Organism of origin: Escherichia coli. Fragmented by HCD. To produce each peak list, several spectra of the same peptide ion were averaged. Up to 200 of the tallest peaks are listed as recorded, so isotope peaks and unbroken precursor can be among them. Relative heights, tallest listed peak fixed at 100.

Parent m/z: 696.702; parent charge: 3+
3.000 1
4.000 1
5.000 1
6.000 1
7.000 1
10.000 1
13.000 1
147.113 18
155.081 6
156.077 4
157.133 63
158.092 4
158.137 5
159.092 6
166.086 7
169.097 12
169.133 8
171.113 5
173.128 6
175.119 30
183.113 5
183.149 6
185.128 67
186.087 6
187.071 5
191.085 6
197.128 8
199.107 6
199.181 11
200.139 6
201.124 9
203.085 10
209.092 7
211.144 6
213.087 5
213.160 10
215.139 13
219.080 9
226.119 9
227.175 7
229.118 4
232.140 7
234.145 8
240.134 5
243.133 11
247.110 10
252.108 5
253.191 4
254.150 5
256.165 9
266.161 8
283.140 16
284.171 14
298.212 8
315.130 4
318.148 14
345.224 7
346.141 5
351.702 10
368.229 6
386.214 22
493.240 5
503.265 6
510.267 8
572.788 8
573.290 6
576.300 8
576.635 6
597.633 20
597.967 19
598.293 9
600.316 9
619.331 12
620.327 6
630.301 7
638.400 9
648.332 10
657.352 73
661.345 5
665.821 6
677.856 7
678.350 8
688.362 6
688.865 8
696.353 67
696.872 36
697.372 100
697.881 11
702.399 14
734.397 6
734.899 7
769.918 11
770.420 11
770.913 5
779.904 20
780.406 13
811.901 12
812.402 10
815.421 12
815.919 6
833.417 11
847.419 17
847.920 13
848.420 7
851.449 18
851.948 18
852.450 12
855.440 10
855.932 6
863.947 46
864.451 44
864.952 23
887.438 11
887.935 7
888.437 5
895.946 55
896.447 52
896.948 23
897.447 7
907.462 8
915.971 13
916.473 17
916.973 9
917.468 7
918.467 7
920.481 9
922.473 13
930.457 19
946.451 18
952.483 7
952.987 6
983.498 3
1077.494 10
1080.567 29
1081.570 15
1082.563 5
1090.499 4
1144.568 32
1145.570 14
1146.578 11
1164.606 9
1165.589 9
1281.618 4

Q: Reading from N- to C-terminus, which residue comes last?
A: Residue: arginine (R).

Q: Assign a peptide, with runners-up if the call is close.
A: AIIPANINHPESEPM[Oxidation]IIGR 99%

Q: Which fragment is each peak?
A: {"175.119": "y1+", "232.140": "y2+", "345.224": "y3+", "702.399": "y6+", "351.702": "y6++", "918.467": "y8+", "1144.568": "y10+", "572.788": "y10++", "1281.618": "y11+", "811.901": "y14++", "847.419": "y15++", "895.946": "y16++", "597.633": "y16+++", "952.483": "y17++", "185.128": "b2+", "298.212": "b3+", "158.092": "y1-NH3+", "638.400": "y6-CH4SO+", "1080.567": "y10-CH4SO+", "779.904": "y14-CH4SO++", "815.421": "y15-CH4SO++", "863.947": "y16-CH4SO++", "887.438": "y16-NH3++", "920.481": "y17-CH4SO++", "620.327": "b12-H2O++", "157.133": "a2+", "283.140": "int. PAN", "510.267": "int. PANIN", "158.137": "a2+ isotope", "573.290": "y10++ isotope", "597.967": "y16+++ isotope", "598.293": "y16+++ 2nd isotope", "780.406": "y14-CH4SO++ isotope", "812.402": "y14++ isotope", "815.919": "y15-CH4SO++ isotope", "847.920": "y15++ isotope", "848.420": "y15++ 2nd isotope", "864.451": "y16-CH4SO++ isotope", "864.952": "y16-CH4SO++ 2nd isotope", "887.935": "y16-NH3++ isotope", "888.437": "y16-NH3++ 2nd isotope", "896.447": "y16++ isotope", "896.948": "y16++ 2nd isotope", "897.447": "y16++ 3rd isotope", "952.987": "y17++ isotope", "1081.570": "y10-CH4SO+ isotope", "1082.563": "y10-CH4SO+ 2nd isotope", "1145.570": "y10+ isotope", "1146.578": "y10+ 2nd isotope"}